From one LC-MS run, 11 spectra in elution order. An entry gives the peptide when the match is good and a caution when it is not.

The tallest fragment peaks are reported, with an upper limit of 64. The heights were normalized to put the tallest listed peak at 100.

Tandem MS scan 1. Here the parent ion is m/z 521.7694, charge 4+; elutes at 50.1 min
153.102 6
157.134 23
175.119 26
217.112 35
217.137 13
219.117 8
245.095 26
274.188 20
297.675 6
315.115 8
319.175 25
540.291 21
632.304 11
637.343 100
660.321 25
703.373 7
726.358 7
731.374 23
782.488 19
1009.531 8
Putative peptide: unassigned

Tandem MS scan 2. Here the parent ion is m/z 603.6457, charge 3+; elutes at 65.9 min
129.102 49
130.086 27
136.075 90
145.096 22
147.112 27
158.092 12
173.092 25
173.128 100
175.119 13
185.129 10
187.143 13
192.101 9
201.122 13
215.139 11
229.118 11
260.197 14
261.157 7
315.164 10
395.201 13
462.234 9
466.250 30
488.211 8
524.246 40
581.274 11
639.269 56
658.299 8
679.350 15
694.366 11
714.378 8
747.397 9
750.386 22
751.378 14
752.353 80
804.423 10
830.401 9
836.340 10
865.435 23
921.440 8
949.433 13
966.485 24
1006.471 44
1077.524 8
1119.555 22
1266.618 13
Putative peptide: no peptide assigned

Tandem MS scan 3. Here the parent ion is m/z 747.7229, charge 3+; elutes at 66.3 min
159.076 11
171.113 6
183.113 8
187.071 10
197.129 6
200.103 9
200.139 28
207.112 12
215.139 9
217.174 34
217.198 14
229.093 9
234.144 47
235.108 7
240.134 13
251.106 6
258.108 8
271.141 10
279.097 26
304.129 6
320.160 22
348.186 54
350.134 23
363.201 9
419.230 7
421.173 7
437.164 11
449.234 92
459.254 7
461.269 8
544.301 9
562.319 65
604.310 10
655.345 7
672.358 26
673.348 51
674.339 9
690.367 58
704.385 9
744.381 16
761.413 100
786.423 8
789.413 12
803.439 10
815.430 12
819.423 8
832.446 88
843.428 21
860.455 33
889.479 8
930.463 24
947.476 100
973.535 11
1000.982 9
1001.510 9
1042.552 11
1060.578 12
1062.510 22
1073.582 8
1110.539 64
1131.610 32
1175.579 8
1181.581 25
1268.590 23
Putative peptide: none found

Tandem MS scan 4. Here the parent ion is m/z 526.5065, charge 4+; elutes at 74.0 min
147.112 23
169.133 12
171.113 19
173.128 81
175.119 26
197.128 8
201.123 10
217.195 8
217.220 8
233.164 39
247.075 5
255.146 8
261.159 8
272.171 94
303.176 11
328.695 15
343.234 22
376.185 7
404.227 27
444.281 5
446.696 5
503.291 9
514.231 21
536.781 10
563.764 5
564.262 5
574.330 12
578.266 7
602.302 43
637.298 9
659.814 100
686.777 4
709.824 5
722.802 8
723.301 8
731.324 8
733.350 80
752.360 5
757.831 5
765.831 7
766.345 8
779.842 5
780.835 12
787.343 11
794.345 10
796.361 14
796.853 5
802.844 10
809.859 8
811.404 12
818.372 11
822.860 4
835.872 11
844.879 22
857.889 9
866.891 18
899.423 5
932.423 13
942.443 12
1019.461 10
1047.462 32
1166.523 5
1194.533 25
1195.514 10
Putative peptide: unidentified

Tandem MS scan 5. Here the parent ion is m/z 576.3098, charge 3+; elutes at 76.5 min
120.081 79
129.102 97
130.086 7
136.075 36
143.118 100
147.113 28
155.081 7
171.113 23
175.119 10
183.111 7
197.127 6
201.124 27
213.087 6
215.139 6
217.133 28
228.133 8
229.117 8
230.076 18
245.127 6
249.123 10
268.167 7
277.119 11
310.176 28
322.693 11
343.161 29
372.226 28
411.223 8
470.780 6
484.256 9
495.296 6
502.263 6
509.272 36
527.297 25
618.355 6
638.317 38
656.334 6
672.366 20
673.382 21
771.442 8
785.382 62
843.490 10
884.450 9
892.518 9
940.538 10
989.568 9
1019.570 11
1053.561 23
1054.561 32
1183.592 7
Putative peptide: unidentified
Several fragments fit a peptide of similar m/z: GLPFKEGLVFEAQYK/3 at m/z 575.98, with 147.113 is y1, 171.113 is b2, 268.167 is b3, 310.176 is y2, 509.272 is y4, 638.317 is y5, 785.382 is y6, 884.450 is y7, 1054.561 is y9, 1183.592 is y10

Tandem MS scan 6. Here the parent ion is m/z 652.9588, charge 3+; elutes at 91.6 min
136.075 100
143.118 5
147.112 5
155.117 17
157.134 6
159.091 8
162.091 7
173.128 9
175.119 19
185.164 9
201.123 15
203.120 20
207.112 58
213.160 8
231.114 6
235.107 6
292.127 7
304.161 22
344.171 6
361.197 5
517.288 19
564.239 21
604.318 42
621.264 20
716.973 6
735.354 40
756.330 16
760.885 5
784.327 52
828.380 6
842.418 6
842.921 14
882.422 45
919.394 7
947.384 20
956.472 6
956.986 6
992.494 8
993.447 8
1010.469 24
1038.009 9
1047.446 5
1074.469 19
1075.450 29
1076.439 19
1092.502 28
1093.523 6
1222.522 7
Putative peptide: unassigned

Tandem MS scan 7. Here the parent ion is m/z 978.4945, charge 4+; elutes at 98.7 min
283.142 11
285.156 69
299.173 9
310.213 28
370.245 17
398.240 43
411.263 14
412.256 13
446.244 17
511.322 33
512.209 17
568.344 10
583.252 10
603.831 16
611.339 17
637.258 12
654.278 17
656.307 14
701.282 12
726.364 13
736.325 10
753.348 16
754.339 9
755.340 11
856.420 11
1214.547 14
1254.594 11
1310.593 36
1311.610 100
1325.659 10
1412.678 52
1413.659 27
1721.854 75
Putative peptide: not identified

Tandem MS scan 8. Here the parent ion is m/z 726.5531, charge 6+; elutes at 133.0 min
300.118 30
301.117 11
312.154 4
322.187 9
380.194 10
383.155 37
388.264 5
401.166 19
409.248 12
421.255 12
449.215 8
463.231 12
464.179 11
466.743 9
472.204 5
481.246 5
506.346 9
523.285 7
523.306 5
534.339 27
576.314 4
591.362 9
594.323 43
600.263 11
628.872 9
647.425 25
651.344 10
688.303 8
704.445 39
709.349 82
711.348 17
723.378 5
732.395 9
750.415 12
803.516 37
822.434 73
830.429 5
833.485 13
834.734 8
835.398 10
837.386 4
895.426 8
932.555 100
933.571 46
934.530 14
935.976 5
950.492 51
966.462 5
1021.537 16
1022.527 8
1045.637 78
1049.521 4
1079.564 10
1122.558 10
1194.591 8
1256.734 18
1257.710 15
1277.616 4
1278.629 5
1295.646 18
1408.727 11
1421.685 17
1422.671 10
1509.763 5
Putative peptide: unassigned

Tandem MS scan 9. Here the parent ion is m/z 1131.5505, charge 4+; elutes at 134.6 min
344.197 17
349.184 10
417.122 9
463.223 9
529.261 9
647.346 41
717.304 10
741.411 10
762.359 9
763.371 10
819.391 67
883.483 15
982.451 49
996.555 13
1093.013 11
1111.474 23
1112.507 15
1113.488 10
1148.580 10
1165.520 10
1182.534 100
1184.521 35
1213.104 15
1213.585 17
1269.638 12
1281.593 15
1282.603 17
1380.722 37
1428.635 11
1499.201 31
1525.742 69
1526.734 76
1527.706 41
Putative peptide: no reliable match

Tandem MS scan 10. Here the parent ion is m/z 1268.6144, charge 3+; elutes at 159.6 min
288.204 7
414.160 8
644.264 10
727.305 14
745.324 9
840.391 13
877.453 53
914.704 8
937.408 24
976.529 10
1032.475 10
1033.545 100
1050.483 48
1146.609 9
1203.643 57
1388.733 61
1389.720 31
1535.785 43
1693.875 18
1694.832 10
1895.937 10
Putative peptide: not identified

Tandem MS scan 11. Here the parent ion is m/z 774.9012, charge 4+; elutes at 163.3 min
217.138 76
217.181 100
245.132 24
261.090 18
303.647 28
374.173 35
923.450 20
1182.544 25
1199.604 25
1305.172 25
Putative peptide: MLENQDYQFDHLVEQLKKINPQLPR (30%)
Ion assignments: 217.138 is a2, 245.132 is b2, 374.173 is b3, 1305.172 is y21^2

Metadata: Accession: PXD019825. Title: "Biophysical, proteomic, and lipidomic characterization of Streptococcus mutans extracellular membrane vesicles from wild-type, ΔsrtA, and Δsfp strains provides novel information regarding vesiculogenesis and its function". Sample species: Streptococcus mutans serotype C. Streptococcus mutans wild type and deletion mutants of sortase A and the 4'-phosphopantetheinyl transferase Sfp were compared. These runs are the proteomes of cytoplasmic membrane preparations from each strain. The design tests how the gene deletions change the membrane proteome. Recorded for this sample: material: cytoplasmic membrane; medium: Terleckyj defined medium; genotype: srtA deletion. The peptides result from digestion with trypsin. Measurements were performed with Q Exactive HF as the instrument.